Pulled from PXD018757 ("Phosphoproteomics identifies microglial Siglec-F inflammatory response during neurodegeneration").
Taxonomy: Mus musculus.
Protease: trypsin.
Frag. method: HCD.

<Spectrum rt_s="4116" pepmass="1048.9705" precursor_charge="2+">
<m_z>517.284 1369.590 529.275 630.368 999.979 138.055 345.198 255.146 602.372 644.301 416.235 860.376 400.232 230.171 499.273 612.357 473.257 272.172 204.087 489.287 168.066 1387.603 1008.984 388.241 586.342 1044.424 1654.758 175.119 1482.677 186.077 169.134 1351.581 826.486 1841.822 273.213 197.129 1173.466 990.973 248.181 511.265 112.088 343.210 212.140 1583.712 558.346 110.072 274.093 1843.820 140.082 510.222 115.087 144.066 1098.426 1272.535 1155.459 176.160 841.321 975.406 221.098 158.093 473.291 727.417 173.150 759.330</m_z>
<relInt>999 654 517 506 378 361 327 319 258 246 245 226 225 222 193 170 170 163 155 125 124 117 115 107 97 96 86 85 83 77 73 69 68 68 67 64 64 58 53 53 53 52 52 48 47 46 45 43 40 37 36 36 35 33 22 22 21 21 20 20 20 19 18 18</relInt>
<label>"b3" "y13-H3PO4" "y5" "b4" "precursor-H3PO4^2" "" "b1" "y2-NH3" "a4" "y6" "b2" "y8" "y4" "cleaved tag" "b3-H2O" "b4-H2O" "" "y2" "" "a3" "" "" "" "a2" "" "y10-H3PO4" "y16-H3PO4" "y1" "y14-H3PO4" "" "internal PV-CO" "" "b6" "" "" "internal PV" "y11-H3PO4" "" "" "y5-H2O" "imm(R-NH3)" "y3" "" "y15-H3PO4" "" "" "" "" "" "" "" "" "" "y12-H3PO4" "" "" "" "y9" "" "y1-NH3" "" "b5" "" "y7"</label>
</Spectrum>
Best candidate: [TMT6plex]-DATIPVES[Phospho]DTDDEGAPR [99%]
Modified residues: a TMT 6/10/11-plex tag on the N-terminus and phosphorylation on S8; Molecular formula: C80[13C]4H135N21[15N]O38P; Precursor error: +5.5 ppm; Bonds covered: 15 of 16; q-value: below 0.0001; Protein: 60S ribosomal export protein NMD3 (Nmd3, Q99L48); Species: Mus musculus; Measured neutral mass: 2095.926 Da; Residues the ladder does not order: E7-S8